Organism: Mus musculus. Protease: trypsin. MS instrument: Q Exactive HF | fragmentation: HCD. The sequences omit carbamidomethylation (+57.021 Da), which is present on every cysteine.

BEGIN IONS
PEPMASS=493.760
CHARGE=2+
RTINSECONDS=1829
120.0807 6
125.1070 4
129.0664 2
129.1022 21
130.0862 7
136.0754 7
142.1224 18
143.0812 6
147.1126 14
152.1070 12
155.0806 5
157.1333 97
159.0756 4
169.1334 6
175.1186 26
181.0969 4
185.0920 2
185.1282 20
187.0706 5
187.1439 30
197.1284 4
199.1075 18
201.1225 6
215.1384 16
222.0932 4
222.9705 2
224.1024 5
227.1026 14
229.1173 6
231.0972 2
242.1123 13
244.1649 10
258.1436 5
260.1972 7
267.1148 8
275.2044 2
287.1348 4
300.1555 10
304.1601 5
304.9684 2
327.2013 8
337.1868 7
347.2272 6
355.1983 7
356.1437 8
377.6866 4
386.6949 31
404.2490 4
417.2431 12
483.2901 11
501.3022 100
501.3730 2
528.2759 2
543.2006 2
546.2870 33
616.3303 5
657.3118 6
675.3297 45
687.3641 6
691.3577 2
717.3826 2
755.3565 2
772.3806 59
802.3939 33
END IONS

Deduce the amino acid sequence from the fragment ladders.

Charge 2+ and m/z 493.760 put the neutral mass of the precursor at 985.505 Da.

The y ions, taken from the C-terminus, build up from water plus a proton (19.018):
y1 147.1126: +128.0948 = K
y2 260.1972: +113.0846 = L/I
y3 347.2272: +87.0300 = S
y4 404.2490: +57.0218 = G
y5 501.3022: +97.0532 = P
y6 616.3303: +115.0281 = D
y7 687.3641: +71.0338 = A
y8 802.3939: +115.0298 = D
What remains between the final y ion and the whole peptide (MH+)? 184.12 = tentatively A + L/I, order unknown

b ions, from the N-terminus, starting at a proton (1.007):
b2 185.1282: +184.1209 = tentatively A + L/I, order unknown
b3 300.1555: +115.0273 = D

Result: {184.1209}DADPGSLK, incomplete where a mass is shown. I and L are not distinguished.

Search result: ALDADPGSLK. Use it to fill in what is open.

184.1209: AL, 184.121 by calculation
Its calculated mass is 985.508 Da, and the precursor gives 985.505.

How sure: secure
Fragment matches: 129.1022 y1-H2O, 130.0862 y1-NH3, 147.1126 y1, 157.1333 a2, 185.1282 b2, 224.1024 internal PGS-H2O, 242.1123 internal PGS, 258.1436 internal GSL, 260.1972 y2, 300.1555 b3, 347.2272 y3, 355.1983 internal PGSL, 404.2490 y4, 483.2901 y5-H2O, 501.3022 y5, 616.3303 y6, 687.3641 y7, 802.3939 y8
Likely also present: LTPEEIER, charge 2, m/z 493.76; its peaks: 175.1186 y1, 215.1384 b2, 304.1601 y2, 417.2431 y3, 546.2870 y4, 675.3297 y5, 772.3806 y6